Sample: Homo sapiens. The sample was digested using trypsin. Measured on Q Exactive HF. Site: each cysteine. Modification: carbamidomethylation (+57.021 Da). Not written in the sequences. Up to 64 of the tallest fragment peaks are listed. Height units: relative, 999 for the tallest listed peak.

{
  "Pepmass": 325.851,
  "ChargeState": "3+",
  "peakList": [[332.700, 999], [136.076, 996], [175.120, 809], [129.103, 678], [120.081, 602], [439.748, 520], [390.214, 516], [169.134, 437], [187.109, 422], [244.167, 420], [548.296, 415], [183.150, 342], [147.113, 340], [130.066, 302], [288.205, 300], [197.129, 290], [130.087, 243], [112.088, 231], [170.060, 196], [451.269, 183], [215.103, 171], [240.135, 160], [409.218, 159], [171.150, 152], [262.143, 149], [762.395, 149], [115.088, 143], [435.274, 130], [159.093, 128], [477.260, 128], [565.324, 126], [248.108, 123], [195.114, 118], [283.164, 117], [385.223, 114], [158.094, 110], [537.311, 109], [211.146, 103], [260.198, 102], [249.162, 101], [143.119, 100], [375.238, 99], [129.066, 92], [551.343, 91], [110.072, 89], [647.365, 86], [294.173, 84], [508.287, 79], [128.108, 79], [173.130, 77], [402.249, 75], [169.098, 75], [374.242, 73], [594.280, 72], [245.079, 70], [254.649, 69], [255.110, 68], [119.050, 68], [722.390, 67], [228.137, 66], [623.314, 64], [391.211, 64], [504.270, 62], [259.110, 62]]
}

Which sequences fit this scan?
  PVDVAYRR [very strong]

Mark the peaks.
imm R-NH3 (112.088) | imm Y (136.076) | y1-NH3 (158.094) | a2 (169.134) | y1 (175.120) | VD-CO internal (187.109) | b2 (197.129) | VD internal (215.103) | y4^2 (283.164) | y5^2 (332.700) | y6^2 (390.214) | AYR internal (391.211) | y7^2 (439.748) | y3-NH3 (477.260) | y4-NH3 (548.296) | y4 (565.324) | y5-NH3 (647.365) | y6-NH3 (762.395)

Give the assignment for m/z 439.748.
The peak at m/z 439.748 is y7^2: the last 7 residues (VDVAYRR), charge 2+.

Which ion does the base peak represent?
That's y5^2 at m/z 332.700, in other words the last 5 residues (VAYRR), charge 2+.

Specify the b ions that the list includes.
b2.

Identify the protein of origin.
Plectin (PLEC, Q15149), residues 2962 to 2969; it is shared, with other genes numbering 1.